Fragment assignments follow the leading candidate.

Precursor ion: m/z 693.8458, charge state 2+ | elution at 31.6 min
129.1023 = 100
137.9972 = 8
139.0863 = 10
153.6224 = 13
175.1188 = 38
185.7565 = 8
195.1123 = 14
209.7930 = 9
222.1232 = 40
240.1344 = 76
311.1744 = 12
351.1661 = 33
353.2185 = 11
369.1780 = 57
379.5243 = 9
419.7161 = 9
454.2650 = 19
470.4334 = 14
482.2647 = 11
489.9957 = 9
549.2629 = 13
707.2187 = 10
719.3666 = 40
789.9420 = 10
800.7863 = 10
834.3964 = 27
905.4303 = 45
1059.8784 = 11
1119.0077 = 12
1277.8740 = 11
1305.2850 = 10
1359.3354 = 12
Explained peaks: 175.1188 y1, 549.2629 y5, 719.3666 y7, 834.3964 y8, 905.4303 y9, 240.1344 b2, 369.1780 b3, 482.2647 b4, 419.7161 b8(2+), 222.1232 b2-H2O, 351.1661 b3-H2O, 454.2650 a4
Proposed peptides:
  [Gln->pyro-Glu]-QKEIADGLSSAER: very strong
Modified residues: cyclisation to pyroglutamate on the N-terminus
Chemical formula: C57H95N17O23
Calculated monoisotopic mass: 1385.6787 Da
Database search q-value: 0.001
Observed mass: 1385.677 Da
Residues the ladder does not order: Q1-K2, G7-L8, S9-E12

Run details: Species in the dataset: Aeromonas bestiarum and Aeromonas rivuli. Two Aeromonas strains found in drinking water distribution systems were grown in biological triplicate shake flasks on M9 minimal medium with either glucose or amorphous chitin as the sole carbon (and, for chitin, nitrogen) source. Cell pellets and culture supernatants (secretome) were harvested at the growth plateau and analysed by label-free quantitative shotgun proteomics. The aim was to find the enzymes, transporters and pathways used to degrade and use chitin. Cell pellets were lysed with beads and sonication; proteins from cells or supernatant were TCA precipitated, reduced, alkylated and trypsin digested, then HLB desalted. NanoLC C18 with a 240 min gradient on a Q Exactive Plus, DDA top10 HCD, duplicate injections. The sample: strain: DSM 13956; material: culture supernatant (secretome); medium: M9 minimal medium with amorphous chitin 0.5 g/L. Digest: trypsin. Peptides were fragmented with HCD.